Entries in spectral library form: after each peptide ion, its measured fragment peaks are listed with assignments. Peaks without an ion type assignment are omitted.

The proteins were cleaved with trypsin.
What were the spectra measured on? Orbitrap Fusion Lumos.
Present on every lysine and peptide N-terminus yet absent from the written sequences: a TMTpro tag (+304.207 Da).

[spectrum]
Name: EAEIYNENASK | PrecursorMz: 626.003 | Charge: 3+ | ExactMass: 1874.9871
Ion m/z,I(rel),annotation
1024.53,0.05,b6
966.52,0.03,y6
910.48,0.22,b5
882.49,0.03,a5
852.48,0.03,y5
835.45,0.02,y5-NH3
747.42,1.00,b4
729.41,0.07,b4-H2O
723.43,0.15,y4
719.43,0.11,a4
706.41,0.04,y4-NH3
634.34,0.95,b3
609.39,0.20,y3
606.34,0.07,a3
591.38,0.03,y3-H2O
538.35,0.63,y2
505.30,0.15,b2
451.32,0.37,y1
434.26,0.14,b1
407.16,0.04,internal YNE
305.21,0.08,whole tag
244.09,0.10,internal NE
226.08,0.08,internal NE-H2O
136.08,0.44,imm Y
Probability correct: 99%

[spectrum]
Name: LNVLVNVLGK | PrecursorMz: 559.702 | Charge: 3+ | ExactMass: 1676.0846
Ion m/z,I(rel),annotation
957.61,0.16,b6
843.56,0.17,b5
744.49,0.54,b4
631.41,1.00,b3
621.43,0.48,y3
603.41,0.11,a3
532.34,0.36,b2
508.34,0.81,y2
451.32,0.28,y1
418.30,0.18,b1
Probability correct: 99%